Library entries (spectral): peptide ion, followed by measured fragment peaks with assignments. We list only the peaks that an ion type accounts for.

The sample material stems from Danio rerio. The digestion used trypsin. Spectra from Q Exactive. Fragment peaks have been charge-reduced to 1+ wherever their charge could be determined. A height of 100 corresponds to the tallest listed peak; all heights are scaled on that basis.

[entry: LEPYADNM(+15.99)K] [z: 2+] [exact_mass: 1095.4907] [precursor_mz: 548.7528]
mz;norm. int.;ion
102.055;5.6;immonium E
104.053;3.8;immonium M
129.102;17.5;y1-H2O
130.086;9.0;y1-NH3
136.076;6.8;immonium Y
147.113;16.5;y1
215.139;40.5;a2
233.128;29.1;int. PY-CO
243.134;18.6;b2
261.123;7.3;int. PY
294.148;3.0;y2
408.191;3.6;y3
447.187;2.9;int. PYAD
523.217;3.2;y4
530.256;12.5;y5-CH4SO
594.254;28.1;y5
693.318;11.0;y6-CH4SO
757.316;22.1;y6
790.372;49.3;y7-CH4SO
854.370;100.0;y7
$$$$
Match probability: 0.99

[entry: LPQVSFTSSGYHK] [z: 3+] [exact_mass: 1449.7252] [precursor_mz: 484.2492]
mz;norm. int.;ion
110.072;45.8;immonium H
120.081;100.0;immonium F
129.102;39.1;y1-H2O
130.086;18.4;y1-NH3
136.076;92.7;immonium Y
147.113;34.2;y1
284.174;21.8;y2
325.186;20.0;int. PQV
504.259;16.0;y4
591.288;39.5;y5
678.320;47.0;y6
779.362;16.2;y7
$$$$
Match probability: 0.99

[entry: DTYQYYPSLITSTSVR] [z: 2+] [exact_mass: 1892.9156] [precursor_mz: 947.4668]
mz;norm. int.;ion
101.071;4.9;immonium Q
136.076;32.9;immonium Y
175.119;6.9;y1
217.082;4.0;b2
233.128;2.6;int. YP-CO
261.124;2.4;int. YP
264.134;2.2;int. YQ-CO
292.129;23.8;int. YQ
362.134;12.9;b3-H2O
380.145;8.0;b3
455.192;5.7;int. YQY
490.188;4.2;b4-H2O
508.203;9.2;b4
530.805;2.0;y10++
650.348;6.5;y6
653.249;3.7;b5-H2O
671.263;8.9;b5
763.428;6.1;y7
1060.598;100.0;y10
1223.661;32.6;y11
1386.721;11.5;y12
$$$$
Match probability: 0.99

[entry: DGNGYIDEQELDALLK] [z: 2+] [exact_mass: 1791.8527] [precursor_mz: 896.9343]
mz;norm. int.;ion
102.055;7.8;immonium E
129.102;23.1;y1-H2O
130.086;12.9;y1-NH3
136.076;34.1;immonium Y
147.113;26.1;y1
172.071;11.6;int. GN
173.055;9.9;b2
201.123;8.9;int. ID-CO
229.118;9.8;int. ID
260.197;23.8;y2
287.098;11.2;b3
326.108;8.0;b4-H2O
344.119;37.3;b4
373.281;12.5;y3
444.317;31.1;y4
479.188;16.6;a5
489.170;9.6;b5-H2O
490.157;27.0;b5-NH3
507.183;11.0;b5
559.344;17.9;y5
672.429;11.3;y6
801.467;14.6;y7
929.538;9.7;y8
1058.573;21.7;y9
1173.596;100.0;y10
1286.681;82.1;y11
$$$$
Match probability: 0.99

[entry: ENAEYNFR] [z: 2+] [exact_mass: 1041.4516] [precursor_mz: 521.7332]
mz;norm. int.;ion
102.055;29.5;a1
120.081;13.0;immonium F
136.076;31.0;immonium Y
158.092;8.2;y1-NH3
173.093;7.7;int. AE-CO
175.119;25.8;y1
201.087;13.7;int. AE
226.082;40.5;b2-H2O
244.093;16.6;b2
297.119;23.6;b3-H2O
322.186;18.9;y2
419.203;9.3;y3-NH3
436.230;39.2;y3
582.271;13.8;y4-NH3
599.292;100.0;y4
710.323;15.3;y5-H2O
728.334;46.0;y5
799.371;48.4;y6
$$$$
Match probability: 0.99